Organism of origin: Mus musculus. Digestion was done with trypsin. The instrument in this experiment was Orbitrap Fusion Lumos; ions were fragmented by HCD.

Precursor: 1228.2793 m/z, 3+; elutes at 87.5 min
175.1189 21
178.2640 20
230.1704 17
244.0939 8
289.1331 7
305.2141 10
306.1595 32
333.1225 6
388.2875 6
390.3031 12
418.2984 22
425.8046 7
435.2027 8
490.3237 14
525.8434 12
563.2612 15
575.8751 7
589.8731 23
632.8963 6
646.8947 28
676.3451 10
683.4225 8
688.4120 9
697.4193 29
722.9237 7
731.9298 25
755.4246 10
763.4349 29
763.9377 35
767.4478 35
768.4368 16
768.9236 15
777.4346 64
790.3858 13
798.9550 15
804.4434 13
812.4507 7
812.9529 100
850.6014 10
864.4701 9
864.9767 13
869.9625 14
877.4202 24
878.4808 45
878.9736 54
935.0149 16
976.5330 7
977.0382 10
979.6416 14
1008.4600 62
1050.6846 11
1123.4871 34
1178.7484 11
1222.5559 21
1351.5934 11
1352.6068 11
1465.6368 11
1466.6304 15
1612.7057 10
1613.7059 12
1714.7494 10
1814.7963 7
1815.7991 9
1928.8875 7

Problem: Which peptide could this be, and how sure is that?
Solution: [TMTpro]-LK[TMTpro]EAQNTC[Carbamidomethyl]AMLTTFNEVDMSNIQEMR (prob. 99%)

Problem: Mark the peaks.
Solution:
* 175.1189 = y1+
* 306.1595 = y2+
* 435.2027 = y3+
* 563.2612 = y4+
* 676.3451 = y5+
* 790.3858 = y6+
* 877.4202 = y7+
* 1008.4600 = y8+
* 1123.4871 = y9+
* 1222.5559 = y10+
* 1351.5934 = y11+
* 1465.6368 = y12+
* 1612.7057 = y13+
* 1814.7963 = y15+
* 1352.6068 = y23++
* 418.2984 = b1+
* 850.6014 = b2+
* 425.8046 = b2++
* 979.6416 = b3+
* 490.3237 = b3++
* 1050.6846 = b4+
* 525.8434 = b4++
* 1178.7484 = b5+
* 589.8731 = b5++
* 646.8947 = b6++
* 697.4193 = b7++
* 777.4346 = b8++
* 812.9529 = b9++
* 878.4808 = b10++
* 935.0149 = b11++
* 289.1331 = y2-NH3+
* 688.4120 = b7-H2O++
* 768.9236 = b8-NH3++
* 804.4434 = b9-NH3++
* 869.9625 = b10-NH3++
* 976.5330 = b12-H2O++
* 390.3031 = a1+
* 244.0939 = internal-NE
* 333.1225 = internal-TC[Carbamidomethyl]A
* 305.2141 = cleaved tag
* 977.0382 = b12-H2O++ 13C
* 1466.6304 = y12+ 13C
* 1613.7059 = y13+ 13C
* 1815.7991 = y15+ 13C

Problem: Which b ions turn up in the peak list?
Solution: b1, b2, b3, b4, b5, b6, b7, b8, b9, b10 and b11.

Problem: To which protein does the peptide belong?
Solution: Dihydrolipoyllysine-residue succinyltransferase component of 2-oxoglutarate dehydrogenase complex, mitochondrial (Dlst, Q9D2G2), residues 239 to 264.

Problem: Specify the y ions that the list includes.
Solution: y1, y2, y3, y4, y5, y6, y7, y8, y9, y10, y11, y12, y13, y15 and y23.